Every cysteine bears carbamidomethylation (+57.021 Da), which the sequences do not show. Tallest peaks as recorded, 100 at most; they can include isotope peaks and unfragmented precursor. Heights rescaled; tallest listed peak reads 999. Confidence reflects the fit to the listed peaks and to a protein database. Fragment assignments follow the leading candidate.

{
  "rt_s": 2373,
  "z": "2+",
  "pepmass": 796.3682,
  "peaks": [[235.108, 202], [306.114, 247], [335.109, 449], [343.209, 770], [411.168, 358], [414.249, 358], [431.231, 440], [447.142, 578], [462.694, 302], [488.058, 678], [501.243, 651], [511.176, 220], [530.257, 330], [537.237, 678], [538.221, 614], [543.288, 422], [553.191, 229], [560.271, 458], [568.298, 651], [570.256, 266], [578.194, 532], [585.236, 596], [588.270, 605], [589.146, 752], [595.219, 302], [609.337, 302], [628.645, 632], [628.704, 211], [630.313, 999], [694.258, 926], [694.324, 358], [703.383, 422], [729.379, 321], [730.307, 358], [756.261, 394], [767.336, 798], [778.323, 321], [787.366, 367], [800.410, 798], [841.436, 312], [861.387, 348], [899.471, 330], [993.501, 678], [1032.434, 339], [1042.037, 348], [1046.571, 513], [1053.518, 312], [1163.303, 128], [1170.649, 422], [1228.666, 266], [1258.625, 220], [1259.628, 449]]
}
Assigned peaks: a3 at 306.11; y3 at 343.21; y4 at 414.25; y5 at 543.29; y12^2+ at 694.32; y6 at 729.38; precursor-H2O^2+ at 787.37; y7 at 800.41; y8 at 899.47; y11 at 1258.63
Best hit: GM[+15.9949]EPDFVAWEAPAR (confidence 99%)
Molecular formula: C71H102N18O22S
Calculated mass: 1590.7137 Da
Mass error: +5.1 ppm
Explained intensity: 18%
Bond coverage: 8 of 13
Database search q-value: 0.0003
From protein: Hypoxanthine-guanine phosphoribosyltransferase (CCNA_02297, A0A0H3CA25)
Neutral mass: 1590.722 Da

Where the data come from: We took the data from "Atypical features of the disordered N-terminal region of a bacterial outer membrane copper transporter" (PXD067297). The sample comes from Caulobacter vibrioides NA1000. Proteolytic enzyme: trypsin. The instrument used was timsTOF Pro.